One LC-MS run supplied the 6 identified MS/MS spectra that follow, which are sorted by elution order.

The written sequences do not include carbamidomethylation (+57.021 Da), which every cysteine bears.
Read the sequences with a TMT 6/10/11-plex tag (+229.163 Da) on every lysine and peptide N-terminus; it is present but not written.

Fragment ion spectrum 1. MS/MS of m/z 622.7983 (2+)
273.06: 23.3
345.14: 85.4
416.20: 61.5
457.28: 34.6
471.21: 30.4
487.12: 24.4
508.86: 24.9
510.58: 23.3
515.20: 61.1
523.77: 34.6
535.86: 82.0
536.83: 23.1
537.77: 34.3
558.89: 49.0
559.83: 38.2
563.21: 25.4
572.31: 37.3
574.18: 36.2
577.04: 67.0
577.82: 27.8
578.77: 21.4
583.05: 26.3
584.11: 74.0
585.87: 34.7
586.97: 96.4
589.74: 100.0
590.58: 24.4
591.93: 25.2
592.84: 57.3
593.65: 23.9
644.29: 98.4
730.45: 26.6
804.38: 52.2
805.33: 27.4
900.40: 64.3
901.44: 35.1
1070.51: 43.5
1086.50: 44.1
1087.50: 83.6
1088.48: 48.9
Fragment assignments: y5+ (730.45) | y7+ (900.40) | b1+ (345.14) | b2+ (416.20) | b3+ (515.20) | b4+ (644.29) | b5+ (804.38) | b6++ (471.21) | b7+ (1070.51) | b7++ (535.86) | b5+ isotope (805.33) | y7+ isotope (901.44)
Ranked matches:
1. DAVECHER	very high
Modified residues: only the fixed ones; Matched intensity: 36%

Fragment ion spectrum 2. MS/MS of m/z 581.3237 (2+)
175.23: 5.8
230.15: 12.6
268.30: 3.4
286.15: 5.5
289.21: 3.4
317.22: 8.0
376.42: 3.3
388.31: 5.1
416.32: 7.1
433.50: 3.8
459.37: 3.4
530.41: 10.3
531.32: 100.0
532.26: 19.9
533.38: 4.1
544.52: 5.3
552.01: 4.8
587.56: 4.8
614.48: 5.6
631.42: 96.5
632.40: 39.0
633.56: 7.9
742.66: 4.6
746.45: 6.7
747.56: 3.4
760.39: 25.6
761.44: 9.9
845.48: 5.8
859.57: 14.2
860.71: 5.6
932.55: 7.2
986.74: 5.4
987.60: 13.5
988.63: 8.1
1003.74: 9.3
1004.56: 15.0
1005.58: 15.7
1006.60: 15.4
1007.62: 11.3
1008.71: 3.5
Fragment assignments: y1+ (175.23) | y4+ (530.41) | y5+ (631.42) | y6+ (746.45) | y7+ (845.48) | b1+ (317.22) | b2+ (416.32) | b3+ (531.32) | b5+ (760.39) | b6+ (859.57) | b7+ (987.60) | y2-NH3+ (286.15) | a1+ (289.21) | a2+ (388.31) | b3+ isotope (532.26) | y6+ isotope (747.56) | b5+ isotope (761.44) | b6+ isotope (860.71) | b7+ isotope (988.63)
Ranked matches:
1. SVDTQVQR	very high
Modified residues: only the fixed ones; Matched intensity: 66%

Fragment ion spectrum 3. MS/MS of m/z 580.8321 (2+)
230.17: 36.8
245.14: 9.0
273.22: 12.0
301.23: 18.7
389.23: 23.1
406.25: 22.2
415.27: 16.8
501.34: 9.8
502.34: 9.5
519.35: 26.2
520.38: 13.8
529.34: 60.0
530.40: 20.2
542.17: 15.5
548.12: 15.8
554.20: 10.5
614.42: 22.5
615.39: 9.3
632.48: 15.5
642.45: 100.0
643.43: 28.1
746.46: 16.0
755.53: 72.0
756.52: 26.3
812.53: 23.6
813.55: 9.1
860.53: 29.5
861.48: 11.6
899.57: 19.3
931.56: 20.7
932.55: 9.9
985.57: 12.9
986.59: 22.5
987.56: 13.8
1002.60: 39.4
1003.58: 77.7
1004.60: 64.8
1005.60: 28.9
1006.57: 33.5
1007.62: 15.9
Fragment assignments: y4+ (406.25) | y5+ (519.35) | y6+ (632.48) | y7+ (746.46) | y8+ (860.53) | b1+ (301.23) | b2+ (415.27) | b3+ (529.34) | b4+ (642.45) | b5+ (755.53) | b6+ (812.53) | b7+ (899.57) | b8+ (986.59) | y2-NH3+ (245.14) | y4-NH3+ (389.23) | a1+ (273.22) | a3+ or y5-H2O+ (501.34) | y6-H2O+ or a4+ (614.42) | b3+ isotope (530.40) | b4+ isotope (643.43) | b5+ isotope (756.52) | b6+ isotope (813.55) | y8+ isotope (861.48) | b8+ isotope (987.56)
Ranked matches:
1. ANNLIGSSR	very high
Modified residues: only the fixed ones; Matched intensity: 60%

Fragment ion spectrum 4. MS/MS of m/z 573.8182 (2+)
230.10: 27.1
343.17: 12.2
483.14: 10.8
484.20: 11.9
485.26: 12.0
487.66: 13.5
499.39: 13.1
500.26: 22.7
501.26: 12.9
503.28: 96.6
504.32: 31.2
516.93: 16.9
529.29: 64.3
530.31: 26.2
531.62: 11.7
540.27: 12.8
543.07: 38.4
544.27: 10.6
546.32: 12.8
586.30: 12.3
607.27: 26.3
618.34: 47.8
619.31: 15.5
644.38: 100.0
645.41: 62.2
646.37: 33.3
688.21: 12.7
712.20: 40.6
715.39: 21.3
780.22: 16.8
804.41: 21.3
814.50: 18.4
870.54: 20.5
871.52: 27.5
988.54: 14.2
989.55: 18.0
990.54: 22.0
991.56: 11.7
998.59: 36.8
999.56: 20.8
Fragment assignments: y5+ (503.28) | y6+ (618.34) | y8+ (804.41) | b1+ (343.17) | b3+ (529.29) | b4+ (644.38) | b5+ (715.39) | b6+ (814.50) | b7+ (871.52) | y5-H2O+ (485.26) | y5+ isotope (504.32) | b3+ isotope (530.31) | y6+ isotope (619.31)
Ranked matches:
1. LADDAVGTR	very high
Modified residues: only the fixed ones; Matched intensity: 47%

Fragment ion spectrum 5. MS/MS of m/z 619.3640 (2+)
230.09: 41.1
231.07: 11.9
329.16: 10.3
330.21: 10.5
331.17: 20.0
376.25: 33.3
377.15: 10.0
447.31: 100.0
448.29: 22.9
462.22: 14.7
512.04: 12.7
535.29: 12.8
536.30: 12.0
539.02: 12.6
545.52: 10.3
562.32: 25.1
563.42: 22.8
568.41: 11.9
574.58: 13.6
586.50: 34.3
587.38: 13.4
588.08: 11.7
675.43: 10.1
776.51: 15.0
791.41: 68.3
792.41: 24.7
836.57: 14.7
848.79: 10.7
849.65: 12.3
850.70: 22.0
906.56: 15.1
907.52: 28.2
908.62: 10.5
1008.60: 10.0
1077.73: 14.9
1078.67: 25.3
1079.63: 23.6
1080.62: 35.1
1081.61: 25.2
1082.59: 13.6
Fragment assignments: y1+ (376.25) | y2+ (447.31) | y3+ (562.32) | y4+ (675.43) | y5+ (776.51) | y6+ (907.52) | b1+ (331.17) | b2+ (462.22) | b5+ (791.41) | a3+ (535.29) | y1+ isotope (377.15) | y2+ isotope (448.29) | b5+ isotope (792.41) | y6+ isotope (908.62)
Ranked matches:
1. TMTIDAK	very high
Modified residues: only the fixed ones; Matched intensity: 47%

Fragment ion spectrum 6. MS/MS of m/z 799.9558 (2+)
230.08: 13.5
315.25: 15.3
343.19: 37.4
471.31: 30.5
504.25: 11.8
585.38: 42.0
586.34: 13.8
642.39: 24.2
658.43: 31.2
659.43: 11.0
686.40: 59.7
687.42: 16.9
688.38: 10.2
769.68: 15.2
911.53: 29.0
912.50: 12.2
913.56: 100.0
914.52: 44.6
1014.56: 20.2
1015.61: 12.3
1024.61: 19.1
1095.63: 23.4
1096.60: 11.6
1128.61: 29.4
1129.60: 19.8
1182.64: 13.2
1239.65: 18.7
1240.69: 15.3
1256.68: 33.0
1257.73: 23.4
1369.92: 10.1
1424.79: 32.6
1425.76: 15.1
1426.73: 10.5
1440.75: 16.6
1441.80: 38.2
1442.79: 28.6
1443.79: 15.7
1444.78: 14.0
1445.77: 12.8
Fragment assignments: y4+ (504.25) | y6+ (688.38) | y9+ (913.56) | y10+ (1014.56) | y11+ (1128.61) | y12+ (1256.68) | b1+ (343.19) | b2+ (471.31) | b3+ (585.38) | b4+ (686.40) | b7+ (911.53) | b8+ (1024.61) | b9+ (1095.63) | b10+ (1182.64) | b12+ (1424.79) | y12-NH3+ (1239.65) | a1+ (315.25) | a4+ (658.43) | b3+ isotope (586.34) | b4+ isotope (687.42) | b7+ isotope (912.50) | y9+ isotope (914.52) | y10+ isotope (1015.61) | b9+ isotope (1096.60) | y11+ isotope (1129.60) | y12-NH3+ isotope (1240.69) | y12+ isotope (1257.73) | b12+ isotope (1425.76)
Ranked matches:
1. LQNTPGALASLER	very high
Modified residues: only the fixed ones; Matched intensity: 78%

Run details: The sample was prepared from Pelagomonas calceolata. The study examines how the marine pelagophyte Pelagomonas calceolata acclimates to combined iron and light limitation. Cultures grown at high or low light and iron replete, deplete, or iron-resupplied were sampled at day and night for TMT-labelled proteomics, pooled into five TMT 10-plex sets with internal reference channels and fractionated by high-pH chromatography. Cell pellets lysed, proteins reduced, alkylated, trypsin digested, C18 desalted, TMT10plex labelled with pooled reference channels, five sets fractionated by high-pH C18 and analysed on an LTQ Orbitrap Velos. Recorded for this sample: strain: CCMP1756; material: cells; medium: Aquil synthetic seawater; mixed conditions: iron replete, deplete and resupply at high and low light, day and night, plus pooled reference; fraction: 10. The proteins had been digested by trypsin. For these measurements the instrument was LTQ Orbitrap Velos and fragmentation was done by CID. MS2 resolution: low (0.5 m/z tolerance).